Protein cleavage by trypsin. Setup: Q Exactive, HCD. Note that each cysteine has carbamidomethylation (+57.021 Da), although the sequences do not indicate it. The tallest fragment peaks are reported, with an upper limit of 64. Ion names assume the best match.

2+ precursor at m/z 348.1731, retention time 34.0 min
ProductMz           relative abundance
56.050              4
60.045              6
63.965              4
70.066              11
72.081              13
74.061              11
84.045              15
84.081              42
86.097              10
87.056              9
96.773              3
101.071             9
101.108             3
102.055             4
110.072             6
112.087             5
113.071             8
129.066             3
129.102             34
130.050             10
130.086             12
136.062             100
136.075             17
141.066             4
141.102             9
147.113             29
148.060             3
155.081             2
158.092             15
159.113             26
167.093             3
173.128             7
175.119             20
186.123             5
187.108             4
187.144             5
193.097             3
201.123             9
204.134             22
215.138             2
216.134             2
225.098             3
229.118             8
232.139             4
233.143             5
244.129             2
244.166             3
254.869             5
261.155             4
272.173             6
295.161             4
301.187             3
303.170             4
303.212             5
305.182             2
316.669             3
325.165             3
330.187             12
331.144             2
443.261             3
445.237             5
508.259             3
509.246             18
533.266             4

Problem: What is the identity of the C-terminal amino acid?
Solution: Lysine, i.e. K.

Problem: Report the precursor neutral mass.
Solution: The value is 694.332 Da, the product of (m/z − 1.00728) and 2.

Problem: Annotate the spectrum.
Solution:
y1 +K 147.113
y2 +G 204.134
y3 +T 305.182
b2 +SV 187.108
b3 +G 244.129
y1-H2O 129.102
y1-NH3 130.086
y2-H2O 186.123
y5-CH4SO 445.237
a1 60.045
a2 159.113
a3 216.134
imm. V 72.081
imm. T 74.061
imm. K-NH3 84.081
imm. K 101.108

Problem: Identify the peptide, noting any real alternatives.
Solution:
  SVGM[Oxidation]TGK (confidence 99%)

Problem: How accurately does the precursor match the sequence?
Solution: Calculated m/z 348.1733 implies an error of -0.5 ppm.